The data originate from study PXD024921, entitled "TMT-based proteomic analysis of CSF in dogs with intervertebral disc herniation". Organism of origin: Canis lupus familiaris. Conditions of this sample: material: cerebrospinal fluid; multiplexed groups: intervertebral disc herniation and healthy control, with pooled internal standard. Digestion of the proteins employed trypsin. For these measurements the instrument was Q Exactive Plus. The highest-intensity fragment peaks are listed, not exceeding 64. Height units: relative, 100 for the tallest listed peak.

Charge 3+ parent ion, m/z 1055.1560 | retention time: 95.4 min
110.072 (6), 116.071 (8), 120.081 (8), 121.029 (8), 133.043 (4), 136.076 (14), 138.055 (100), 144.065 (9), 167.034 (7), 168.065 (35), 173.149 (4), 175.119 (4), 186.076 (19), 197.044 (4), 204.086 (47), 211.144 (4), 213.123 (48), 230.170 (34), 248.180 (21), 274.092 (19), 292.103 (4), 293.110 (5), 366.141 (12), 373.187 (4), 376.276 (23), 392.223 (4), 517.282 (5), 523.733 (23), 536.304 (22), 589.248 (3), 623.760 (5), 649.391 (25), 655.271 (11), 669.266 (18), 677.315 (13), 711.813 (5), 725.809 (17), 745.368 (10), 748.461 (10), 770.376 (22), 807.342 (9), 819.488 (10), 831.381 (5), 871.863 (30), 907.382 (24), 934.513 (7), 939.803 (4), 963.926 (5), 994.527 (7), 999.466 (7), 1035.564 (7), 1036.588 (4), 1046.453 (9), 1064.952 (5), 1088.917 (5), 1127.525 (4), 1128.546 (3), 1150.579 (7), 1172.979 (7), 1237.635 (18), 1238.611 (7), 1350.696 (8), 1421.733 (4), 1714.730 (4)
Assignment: (+229.16)-RDEDEGDMC(+57.02)LYEALSDTDAVLC(+57.02)K(+229.16)
Est. probability: 99%
Mods: a TMT 6/10/11-plex tag on the N-terminus, carbamidomethylation on C9, carbamidomethylation on C22 and a TMT 6/10/11-plex tag on K23
Error: -3.1 ppm
Explained intensity: 42%
Backbone bonds with an ion: 17 of 22
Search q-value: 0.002
Fragment assignments:
m/z 376.276: y1
m/z 536.304: y2
m/z 649.391: y3
m/z 748.461: y4
m/z 819.488: y5
m/z 934.513: y6
m/z 1035.564: y7
m/z 1150.579: y8
m/z 1237.635: y9
m/z 1350.696: y10
m/z 1421.733: y11
m/z 745.368: b4
m/z 373.187: b4²⁺
m/z 1046.453: b7
m/z 523.733: b7²⁺
m/z 589.248: b8²⁺
m/z 669.266: b9²⁺
m/z 725.809: b10²⁺
m/z 807.342: b11²⁺
m/z 871.863: b12²⁺
m/z 907.382: b13²⁺
m/z 963.926: b14²⁺
m/z 1064.952: b16²⁺
m/z 1172.979: b18²⁺
m/z 133.043: immonium C(cam)
m/z 136.076: immonium Y
m/z 230.170: intact tag